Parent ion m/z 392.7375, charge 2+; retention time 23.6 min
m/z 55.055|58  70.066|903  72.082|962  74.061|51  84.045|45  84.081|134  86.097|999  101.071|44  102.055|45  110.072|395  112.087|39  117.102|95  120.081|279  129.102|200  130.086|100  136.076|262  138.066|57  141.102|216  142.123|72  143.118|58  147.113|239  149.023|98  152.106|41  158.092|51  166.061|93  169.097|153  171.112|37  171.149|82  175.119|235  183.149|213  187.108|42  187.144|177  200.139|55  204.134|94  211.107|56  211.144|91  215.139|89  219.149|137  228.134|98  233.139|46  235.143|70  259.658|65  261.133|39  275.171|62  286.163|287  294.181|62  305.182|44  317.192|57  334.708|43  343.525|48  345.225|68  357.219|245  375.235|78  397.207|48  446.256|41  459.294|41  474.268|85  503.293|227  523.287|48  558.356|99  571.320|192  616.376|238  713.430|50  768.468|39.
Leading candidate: APLQSLR
Estimated confidence: high
Modifications: none; Calculated monoisotopic mass: 783.4603 Da; Bonds covered: 5 of 6; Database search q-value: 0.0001; Protein's organism: Myxococcus xanthus; Neutral mass: 783.460 Da; Order not shown by the fragments: S5-L6
Matched peaks: 70.066 = P immonium, 84.045 = Q-NH3 immonium, 86.097 = L/I immonium, 101.071 = Q immonium, 112.087 = R-NH3 immonium, 141.102 = a2, 158.092 = y1-NH3, 169.097 = b2, 175.119 = y1, 357.219 = y6++, 375.235 = y3, 503.293 = y4, 616.376 = y5, 713.430 = y6

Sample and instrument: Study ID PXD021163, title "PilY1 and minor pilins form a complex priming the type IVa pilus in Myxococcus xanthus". Derived from Myxococcus xanthus DK 1622. Experimental condition: strain: DK1622 derivative. The proteins were cleaved with trypsin. Measured on Q Exactive.